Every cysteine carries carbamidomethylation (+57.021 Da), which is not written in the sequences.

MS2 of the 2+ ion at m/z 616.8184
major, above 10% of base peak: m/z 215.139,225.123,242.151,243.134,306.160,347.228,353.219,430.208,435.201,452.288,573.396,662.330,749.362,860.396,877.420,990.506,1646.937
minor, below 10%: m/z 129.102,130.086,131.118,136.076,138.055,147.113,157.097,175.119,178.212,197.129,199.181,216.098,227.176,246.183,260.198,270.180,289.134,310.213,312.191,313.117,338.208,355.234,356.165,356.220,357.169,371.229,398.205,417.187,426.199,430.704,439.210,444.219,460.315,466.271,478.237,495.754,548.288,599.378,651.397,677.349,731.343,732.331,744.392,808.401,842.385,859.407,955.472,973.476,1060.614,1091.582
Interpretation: ELLQSNIEMR
Confidence: confident
Modifications: none
Chemical formula: C51H89N15O18S
Monoisotopic mass: 1231.6231 Da
Mass error: -0.7 ppm
Share of listed intensity explained: 71%
Bond coverage: 8 of 9
Protein match: UPF0184 protein AAEL002161 (LOC113501569, A0A7E5WDR7)
Position in protein: 68-77
Peak annotations: [(749.36, "y6+"), (877.42, "y7+"), (990.51, "y8+"), (215.14, "a2+"), (860.40, "y7-NH3+"), (243.13, "b2+"), (662.33, "y5+"), (306.16, "y2+"), (435.20, "y3+"), (242.15, "int(LQ)"), (430.21, "y7-H2O++"), (225.12, "b2-H2O+"), (175.12, "y1+"), (548.29, "y4+"), (859.41, "y7-H2O+"), (338.21, "b3-H2O+"), (732.33, "y6-NH3+"), (356.22, "b3+"), (199.18, "int(LL-CO)"), (216.10, "int(QS)"), (355.23, "int(LLQ)"), (495.75, "y8++"), (430.70, "y7-NH3++"), (973.48, "y8-NH3+"), (227.18, "int(LL)"), (466.27, "b4-H2O+"), (439.21, "y7++"), (417.19, "y3-H2O+"), (289.13, "y2-NH3+")]

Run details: The study's record names Spodoptera frugiperda and Trichoplusia ni. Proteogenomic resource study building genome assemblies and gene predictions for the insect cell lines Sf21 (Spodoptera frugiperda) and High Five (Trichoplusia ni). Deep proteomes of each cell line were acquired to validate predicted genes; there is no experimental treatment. Recorded for this sample: strain: High Five; material: cells; extract: tryptic peptides, high pH reversed-phase prefractionated; method: MaxQuant Andromeda peak list, HCD FTMS. For digestion, trypsin was used. The peak lists were processed by MaxQuant, which moves fragments of known charge to their 1+ m/z.